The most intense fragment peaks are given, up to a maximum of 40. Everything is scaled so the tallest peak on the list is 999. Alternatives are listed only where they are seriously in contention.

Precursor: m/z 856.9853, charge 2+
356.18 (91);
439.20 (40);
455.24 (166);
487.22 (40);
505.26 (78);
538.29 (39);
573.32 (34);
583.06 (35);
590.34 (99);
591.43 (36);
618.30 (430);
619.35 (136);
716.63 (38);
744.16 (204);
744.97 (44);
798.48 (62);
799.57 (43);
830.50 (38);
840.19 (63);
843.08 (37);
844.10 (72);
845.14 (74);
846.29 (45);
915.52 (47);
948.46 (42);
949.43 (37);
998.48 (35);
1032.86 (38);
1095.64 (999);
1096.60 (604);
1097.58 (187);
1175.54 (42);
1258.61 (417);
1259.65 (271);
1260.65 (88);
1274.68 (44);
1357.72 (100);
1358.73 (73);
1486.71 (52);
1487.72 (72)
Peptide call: LIEVYPSLFIVEYK
Confidence: 99%
Chemical formula: C85H129N15O22
Organism: Streptococcus agalactiae
Order taken from the database: S7-L8, F9-I10, E12-K14
Assignments: 356.18 = b3, 439.20 = y3, 455.24 = b4, 538.29 = y4, 590.34 = a5, 618.30 = b5, 619.35 = b5 isotope, 744.16 = y12(2+), 798.48 = y6, 915.52 = b8, 998.48 = y8, 1095.64 = y9, 1096.60 = y9 isotope, 1175.54 = b10, 1258.61 = y10, 1259.65 = y10 isotope, 1274.68 = b11, 1357.72 = y11, 1358.73 = y11 isotope, 1486.71 = y12

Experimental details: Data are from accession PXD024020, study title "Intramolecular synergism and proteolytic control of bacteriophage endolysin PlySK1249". The study's record names Streptococcus agalactiae FSL S3-026 and Streptococcus dysgalactiae subsp. equisimilis SK1249. Proteolysis: trypsin. Fragments were measured at unit resolution, so match them within 0.5 m/z.